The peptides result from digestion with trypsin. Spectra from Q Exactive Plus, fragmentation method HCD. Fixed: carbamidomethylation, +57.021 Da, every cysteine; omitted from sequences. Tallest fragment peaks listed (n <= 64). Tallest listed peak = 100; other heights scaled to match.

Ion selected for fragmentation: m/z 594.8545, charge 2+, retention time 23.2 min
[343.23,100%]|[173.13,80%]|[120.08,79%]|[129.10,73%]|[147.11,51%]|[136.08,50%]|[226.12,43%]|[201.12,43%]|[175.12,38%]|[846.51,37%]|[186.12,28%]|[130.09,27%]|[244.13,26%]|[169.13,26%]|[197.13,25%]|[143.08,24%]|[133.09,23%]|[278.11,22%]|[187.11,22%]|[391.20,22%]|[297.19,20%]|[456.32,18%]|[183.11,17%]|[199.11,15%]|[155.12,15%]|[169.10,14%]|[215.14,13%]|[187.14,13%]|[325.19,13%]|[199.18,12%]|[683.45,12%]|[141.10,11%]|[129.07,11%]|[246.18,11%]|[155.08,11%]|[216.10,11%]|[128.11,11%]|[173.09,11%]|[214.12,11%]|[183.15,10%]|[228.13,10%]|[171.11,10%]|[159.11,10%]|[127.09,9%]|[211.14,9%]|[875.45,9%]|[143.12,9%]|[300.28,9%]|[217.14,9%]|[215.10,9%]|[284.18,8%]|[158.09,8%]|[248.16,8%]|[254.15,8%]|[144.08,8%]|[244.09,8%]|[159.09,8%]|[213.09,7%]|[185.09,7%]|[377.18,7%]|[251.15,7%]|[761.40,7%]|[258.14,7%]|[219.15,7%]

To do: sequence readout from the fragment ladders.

Neutral precursor mass: 1187.694 Da, from m/z 594.8545 at charge 2+.

Start at 19.018 (water plus a proton) and follow the y series from the C-terminus:
y1 147.11: +128.09 = K
y2 246.18: +99.07 = V
y3 343.23: +97.05 = P
y4 456.32: +113.09 = L/I
y6 683.45: +227.13 = a gap that could be A + R, or L/I + N, or Q + V
y7 846.51: +163.06 = Y
The last y ion falls 342.19 short of MH+, which corresponds to a gap that could be R + W

Reading from the N-terminal end, the b series starts at a proton (1.007):
b2 143.08: +142.07 = tentatively A + A
b3 244.13: +101.05 = T

Joining the ladders at b 244.13 and y 846.51: 99.07 = V

Partial sequence: (142.07 Da)TVY(227.13 Da)LPVK. Leu and Ile weigh the same, so both are written L.

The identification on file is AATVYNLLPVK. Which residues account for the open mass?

AA accounts for the 142.07 gap (calc. 142.074).
NL accounts for the 227.13 gap (calc. 227.127).
Whole peptide: calculated 1187.691 Da, measured 1187.694.

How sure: 99%
Marked peaks:
- y1-H2O, 129.10
- y1-NH3, 130.09
- imm(Y), 136.08
- b2, 143.08
- y1, 147.11
- b3-H2O, 226.12
- b3, 244.13
- y2, 246.18
- b4-H2O, 325.19
- y3, 343.23
- internal VYN, 377.18
- internal YNL, 391.20
- y4, 456.32
- y6, 683.45
- y7, 846.51